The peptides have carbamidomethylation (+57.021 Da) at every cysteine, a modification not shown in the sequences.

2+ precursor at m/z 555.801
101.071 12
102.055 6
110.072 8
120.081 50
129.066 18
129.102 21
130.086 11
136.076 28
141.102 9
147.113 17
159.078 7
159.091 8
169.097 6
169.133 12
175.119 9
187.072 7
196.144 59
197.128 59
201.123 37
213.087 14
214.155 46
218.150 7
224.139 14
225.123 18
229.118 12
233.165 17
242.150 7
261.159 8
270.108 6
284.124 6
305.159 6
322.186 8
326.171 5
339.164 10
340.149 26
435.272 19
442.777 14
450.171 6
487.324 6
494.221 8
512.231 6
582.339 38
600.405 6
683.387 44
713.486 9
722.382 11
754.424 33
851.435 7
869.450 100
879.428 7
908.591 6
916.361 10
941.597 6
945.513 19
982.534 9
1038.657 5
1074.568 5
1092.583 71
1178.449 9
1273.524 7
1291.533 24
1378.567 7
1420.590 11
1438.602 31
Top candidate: QIDATFIRF (near certain, 99%)
Modified residues: none; Calculated mass: 1109.5869 Da; Protein's organism: Danio rerio; Stretches of unproven order: none
Peak identities:
101.071 → a(1)
120.081 → imm(F)
159.078 → internal DA-CO
187.072 → internal DA
201.123 → internal ID-CO
214.155 → a(2)
224.139 → b(2)-H2O
225.123 → b(2)-NH3
229.118 → internal ID
233.165 → internal FI-CO
242.150 → b(2)
261.159 → internal FI
305.159 → y(2)-NH3
322.186 → y(2)
339.164 → b(3)-H2O
340.149 → b(3)-NH3
435.272 → y(3)
512.231 → b(5)-NH3
582.339 → y(4)
683.387 → y(5)
754.424 → y(6)
851.435 → y(7)-H2O
869.450 → y(7)
945.513 → b(8)
982.534 → y(8)

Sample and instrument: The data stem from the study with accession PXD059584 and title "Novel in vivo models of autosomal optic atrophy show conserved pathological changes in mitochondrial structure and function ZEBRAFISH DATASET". Taxonomy: Danio rerio. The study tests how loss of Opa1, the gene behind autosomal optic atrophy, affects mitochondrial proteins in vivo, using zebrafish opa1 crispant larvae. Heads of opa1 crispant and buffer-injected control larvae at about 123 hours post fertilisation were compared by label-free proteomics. Sample conditions: material: larval heads. Digestion protease: trypsin. The mass spectrometer used for acquisition was Q Exactive. Fragment peaks have been charge-reduced to 1+ wherever their charge could be determined.